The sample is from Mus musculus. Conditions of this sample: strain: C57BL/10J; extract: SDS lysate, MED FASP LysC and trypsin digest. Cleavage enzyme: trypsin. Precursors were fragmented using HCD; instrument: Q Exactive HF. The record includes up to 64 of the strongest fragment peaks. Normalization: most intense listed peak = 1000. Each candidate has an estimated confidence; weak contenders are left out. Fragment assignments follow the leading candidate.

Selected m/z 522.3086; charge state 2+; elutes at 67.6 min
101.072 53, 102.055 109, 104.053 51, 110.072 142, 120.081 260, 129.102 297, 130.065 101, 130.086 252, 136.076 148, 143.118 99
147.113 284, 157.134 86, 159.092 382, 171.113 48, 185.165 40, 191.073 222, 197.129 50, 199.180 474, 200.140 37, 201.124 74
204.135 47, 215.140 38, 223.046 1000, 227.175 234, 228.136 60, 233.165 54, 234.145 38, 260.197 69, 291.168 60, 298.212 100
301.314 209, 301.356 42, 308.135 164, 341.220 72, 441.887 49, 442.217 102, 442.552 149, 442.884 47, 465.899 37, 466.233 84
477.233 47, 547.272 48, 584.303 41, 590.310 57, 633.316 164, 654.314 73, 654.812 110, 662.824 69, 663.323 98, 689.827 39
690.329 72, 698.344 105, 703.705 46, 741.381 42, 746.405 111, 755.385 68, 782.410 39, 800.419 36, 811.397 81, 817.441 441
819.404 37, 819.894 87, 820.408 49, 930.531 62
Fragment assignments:
ion	m/z
y1 +K	147.11
y2 +G	204.14
y3 +S	291.17
y7	633.32
y8 +L	746.41
y9 +A	817.44
y10 +I	930.53
b2 +II	227.18
b3 +A	298.21
y1-H2O	129.10
y1-NH3	130.09
y9-NH3	800.42
a2	199.18
internal-LGG	228.14
internal-LGGL	341.22
Rank 1: IIALGGLDSGK [firm]
Elemental formula: C46H82N12O15
Calculated monoisotopic mass: 1042.6023 Da
Precursor error: +0.4 ppm
Intensity explained: 34%
Measured neutral mass: 1042.603 Da
Order not fixed by the main ion series: G5-D8